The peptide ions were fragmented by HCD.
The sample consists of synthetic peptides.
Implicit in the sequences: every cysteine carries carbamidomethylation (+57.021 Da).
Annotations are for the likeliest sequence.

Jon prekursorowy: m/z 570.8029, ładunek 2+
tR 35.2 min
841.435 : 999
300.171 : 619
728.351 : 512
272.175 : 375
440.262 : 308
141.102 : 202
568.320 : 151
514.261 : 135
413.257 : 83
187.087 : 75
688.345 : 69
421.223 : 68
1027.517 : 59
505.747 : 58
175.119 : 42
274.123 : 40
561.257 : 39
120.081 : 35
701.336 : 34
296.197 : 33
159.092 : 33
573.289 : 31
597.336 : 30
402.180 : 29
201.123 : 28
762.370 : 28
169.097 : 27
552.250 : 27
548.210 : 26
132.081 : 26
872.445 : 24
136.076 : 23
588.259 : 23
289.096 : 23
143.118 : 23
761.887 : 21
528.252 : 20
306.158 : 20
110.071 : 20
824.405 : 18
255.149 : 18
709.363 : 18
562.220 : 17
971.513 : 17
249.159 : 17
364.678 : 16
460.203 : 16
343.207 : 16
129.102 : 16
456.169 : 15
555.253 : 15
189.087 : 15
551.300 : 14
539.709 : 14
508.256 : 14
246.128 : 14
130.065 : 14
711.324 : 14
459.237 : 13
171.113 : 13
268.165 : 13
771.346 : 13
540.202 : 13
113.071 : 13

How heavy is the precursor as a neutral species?
From (m/z − 1.00728) × 2 we get 1139.591 Da.

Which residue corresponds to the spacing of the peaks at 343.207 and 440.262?
The spacing of 97.055 matches proline (P), whose residue mass is 97.053.

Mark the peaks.
175.119: y1, 272.175: y2, 343.207: y3, 440.262: y4, 568.320: y5, 728.351: y6, 364.678: y6^2, 841.435: y7, 421.223: y7^2, 1027.517: y8, 514.261: y8^2, 300.171: b2, 413.257: b3, 573.289: b4, 701.336: b5, 255.149: y2-17, 551.300: y5-17, 711.324: y6-17, 824.405: y7-17, 505.747: y8-17^2, 141.102: int(PA-28), 169.097: int(PA), 246.128: int(LC-28), 274.123: int(LC), 289.096: int(CQ), 402.180: int(LCQ), 460.203: int(WLC), 588.259: int(WLCQ), 159.092: imm W

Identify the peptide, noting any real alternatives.
1. LWLCQPAPR, near certain, 99%